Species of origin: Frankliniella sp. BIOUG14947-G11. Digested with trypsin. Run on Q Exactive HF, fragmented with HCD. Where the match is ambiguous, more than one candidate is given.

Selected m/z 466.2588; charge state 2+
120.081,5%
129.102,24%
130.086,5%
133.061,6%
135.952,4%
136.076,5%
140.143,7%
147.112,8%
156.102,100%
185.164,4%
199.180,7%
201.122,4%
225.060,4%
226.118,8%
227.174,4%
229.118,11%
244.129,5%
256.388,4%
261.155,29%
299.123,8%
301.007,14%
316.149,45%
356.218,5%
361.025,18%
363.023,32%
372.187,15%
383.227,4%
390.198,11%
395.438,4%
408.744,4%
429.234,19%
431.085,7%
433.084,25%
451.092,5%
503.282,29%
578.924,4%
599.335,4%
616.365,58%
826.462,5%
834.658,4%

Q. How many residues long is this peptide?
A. A total of 7 residues.

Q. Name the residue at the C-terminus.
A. K = lysine.

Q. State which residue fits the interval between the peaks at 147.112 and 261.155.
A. The difference is 114.043, which corresponds to asparagine (N), residue mass 114.043.

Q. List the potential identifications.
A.
  DK(+72.02)LLENK (90%)

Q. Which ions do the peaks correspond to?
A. {"147.11": "y1", "261.16": "y2", "390.20": "y3", "503.28": "y4", "616.37": "y5", "408.74": "y6^2+", "316.15": "b2", "429.23": "b3", "129.10": "y1-18", "130.09": "y1-17", "244.13": "y2-17", "372.19": "y3-18", "599.34": "y5-17", "299.12": "b2-17", "199.18": "LL-28 internal", "227.17": "LL internal", "356.22": "LLE internal"}